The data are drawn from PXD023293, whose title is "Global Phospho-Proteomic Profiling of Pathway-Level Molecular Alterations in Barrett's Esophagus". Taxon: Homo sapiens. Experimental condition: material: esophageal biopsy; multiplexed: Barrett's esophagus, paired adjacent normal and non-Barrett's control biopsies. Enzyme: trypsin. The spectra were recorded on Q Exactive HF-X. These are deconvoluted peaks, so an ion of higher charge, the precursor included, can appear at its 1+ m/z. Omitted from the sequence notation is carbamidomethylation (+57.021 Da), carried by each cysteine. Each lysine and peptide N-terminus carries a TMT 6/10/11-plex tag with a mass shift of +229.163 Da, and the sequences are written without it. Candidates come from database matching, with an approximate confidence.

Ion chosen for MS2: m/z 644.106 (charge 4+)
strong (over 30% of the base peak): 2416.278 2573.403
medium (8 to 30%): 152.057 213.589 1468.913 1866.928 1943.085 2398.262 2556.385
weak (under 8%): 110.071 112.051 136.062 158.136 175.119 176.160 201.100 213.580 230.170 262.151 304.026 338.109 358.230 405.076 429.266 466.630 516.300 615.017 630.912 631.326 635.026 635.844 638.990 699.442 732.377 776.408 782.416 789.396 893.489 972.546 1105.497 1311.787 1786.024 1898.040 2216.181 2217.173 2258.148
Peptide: QASDTGSNDAHNKKAVSR
Confidence: 0.99
Modified residues: only the fixed ones; Molecular formula: C98[13C]12H184N31[15N]3O36; Monoisotopic mass: 2572.3926 Da; Matched intensity: 54%; From protein: Calpastatin (CAST, P20810); Location: 69-86; Species: Homo sapiens; Precursor neutral mass: 2572.395 Da
Fragment assignments: 175.119 = y1, 262.151 = y2, 630.912 = y7++, 699.442 = y8++, 466.630 = y8+++, 1468.913 = y9, 1943.085 = y14, 2216.181 = y17, 358.230 = b1, 429.266 = b2, 516.300 = b3, 631.326 = b4, 732.377 = b5, 789.396 = b6, 1105.497 = b9, 2573.403 = prec, 110.071 = immonium H, 230.170 = cleaved tag, 2217.173 = y17 13C